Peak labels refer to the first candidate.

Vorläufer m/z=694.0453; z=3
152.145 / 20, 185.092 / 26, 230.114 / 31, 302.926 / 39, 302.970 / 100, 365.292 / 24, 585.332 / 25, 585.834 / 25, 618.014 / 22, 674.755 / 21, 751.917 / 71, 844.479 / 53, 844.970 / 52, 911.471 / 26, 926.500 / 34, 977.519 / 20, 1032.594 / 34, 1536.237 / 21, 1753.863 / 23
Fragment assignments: 230.114 [b3], 585.332 [y10^2], 585.834 [y10^2 13C], 751.917 [y13^2], 844.479 [y15^2], 911.471 [b9], 1032.594 [y9]
Peptide: GATYGKPVHHGVNQLKFAR [90%]
Chemical formula: C94H146N30O24; Calculated mass: 2079.1126 Da; Intensity explained: 40%; Cleavages seen: 5 of 18; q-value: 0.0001; Protein's organism: Homo sapiens; Observed mass: 2079.114 Da; Residues whose order the peaks leave open: G1-T3, G5-K6, P7-H9, G11-R19

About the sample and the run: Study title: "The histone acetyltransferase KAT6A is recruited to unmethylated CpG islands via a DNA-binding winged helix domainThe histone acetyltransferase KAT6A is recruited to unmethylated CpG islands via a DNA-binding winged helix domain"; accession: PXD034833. The sample derives from Homo sapiens. Affinity purification–mass spectrometry to identify interaction partners of the histone acetyltransferase KAT6A. FLAG-HA-tagged wild-type KAT6A, a winged helix WH1 KQ-AA DNA-binding mutant and a FLAG-HA-GFP control were stably expressed in HEK293 cells and immunoprecipitated, in biological triplicates. Sample conditions: strain: HEK293; material: cells; extract: FLAG immunoprecipitation. The protease here was trypsin. Recorded with HCD fragmentation (instrument: Q Exactive HF).